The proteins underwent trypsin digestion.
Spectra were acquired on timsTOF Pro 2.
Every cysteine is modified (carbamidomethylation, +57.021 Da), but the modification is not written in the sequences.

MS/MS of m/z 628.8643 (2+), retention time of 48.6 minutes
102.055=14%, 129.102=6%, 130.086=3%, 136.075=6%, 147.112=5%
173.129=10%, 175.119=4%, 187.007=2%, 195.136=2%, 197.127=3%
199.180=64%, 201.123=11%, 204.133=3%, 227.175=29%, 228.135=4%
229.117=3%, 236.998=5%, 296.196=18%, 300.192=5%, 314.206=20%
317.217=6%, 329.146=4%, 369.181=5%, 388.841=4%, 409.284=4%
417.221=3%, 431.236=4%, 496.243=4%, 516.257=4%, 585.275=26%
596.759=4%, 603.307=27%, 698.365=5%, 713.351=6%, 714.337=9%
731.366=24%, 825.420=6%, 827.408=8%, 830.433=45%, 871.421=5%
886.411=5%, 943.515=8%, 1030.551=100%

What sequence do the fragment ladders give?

At charge 2+, a precursor m/z of 628.8643 gives a neutral mass of 1255.714 Da.

y ladder as read from the C-terminus, with water plus a proton (19.018) as the base:
y1 147.112: +128.094 = K
y2 204.133: +57.021 = G
y3 317.217: +113.084 = L/I
y 603.307: +286.090 = residues not identified by this step
y 731.366: +128.059 = Q
y 830.433: +99.067 = V
y 943.515: +113.082 = L/I
y 1030.551: +87.036 = S
MH+ minus the last y ion: 226.17 = maybe L/I + L/I

From a start of one proton (1.007), the b ions read from the N-terminal end:
b2 227.175: +226.168 = maybe L/I + L/I
b3 314.206: +87.031 = S

These singly charged ions give only part of the sequence: [gap 226.168]SLVQ[gap 286.090]LGK. Read L as L or I.

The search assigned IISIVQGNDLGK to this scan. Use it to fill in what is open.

226.168 Da is II, whose residues add up to 226.168.
286.090 Da is GND, whose residues add up to 286.091.
Whole peptide: calculated 1255.714 Da, measured 1255.714.

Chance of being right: 0.99
Fragment ions: [(147.112, "y1"), (204.133, "y2"), (317.217, "y3"), (603.307, "y6"), (731.366, "y7"), (830.433, "y8"), (943.515, "y9"), (1030.551, "y10"), (227.175, "b2"), (314.206, "b3"), (129.102, "y1-H2O"), (130.086, "y1-NH3"), (300.192, "y3-NH3"), (713.351, "y7-H2O"), (714.337, "y7-NH3"), (296.196, "b3-H2O"), (409.284, "b4-H2O"), (199.180, "a2"), (173.129, "internal IS-CO"), (201.123, "internal IS"), (228.135, "internal VQ"), (229.117, "internal DL")]